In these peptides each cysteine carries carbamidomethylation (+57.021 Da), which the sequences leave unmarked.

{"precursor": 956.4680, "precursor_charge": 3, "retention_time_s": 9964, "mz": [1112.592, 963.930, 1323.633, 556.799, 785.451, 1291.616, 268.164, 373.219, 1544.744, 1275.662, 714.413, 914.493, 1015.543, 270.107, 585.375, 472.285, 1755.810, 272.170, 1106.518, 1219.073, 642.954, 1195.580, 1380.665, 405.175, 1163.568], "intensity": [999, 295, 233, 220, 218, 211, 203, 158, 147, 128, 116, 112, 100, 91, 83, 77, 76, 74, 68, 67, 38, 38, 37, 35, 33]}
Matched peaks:
mz,ion
1112.592,y10+
1323.633,b11+
556.799,y10++
785.451,y7+
1291.616,y22++
268.164,b3-H2O+
373.219,y3+
1544.744,y14+
1275.662,y11+
714.413,y6+
914.493,y8+
1015.543,y9+
270.107,int GPD
585.375,y5+
472.285,y4+
1755.810,b15+
272.170,y2+
1106.518,y19++
1195.580,b10+
1380.665,b12+
Proposed sequence: ATIEQLCEHIQGPDYPTEAEIVTPR
Estimated probability: 99%
Other possibilities: nothing close
Molecular formula: C124H195N33O43S
Protein's organism: Pseudomonas putida
Neutral mass: 2866.382 Da
Residues the ladder does not order: A1-I3, E4-L6, C7-I10, P13-D14, P24-R25

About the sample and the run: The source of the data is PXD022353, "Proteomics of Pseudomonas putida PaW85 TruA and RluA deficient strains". Origin (species): Pseudomonas putida KT2440. Experimental condition: strain: PaW85 (KT2440 isogenic); material: whole cells; genotype: truA deletion; medium: M9 glucose + casamino acids; time: mid-log phase. The peptides come from proteins digested with trypsin. Instrument: LTQ Orbitrap XL.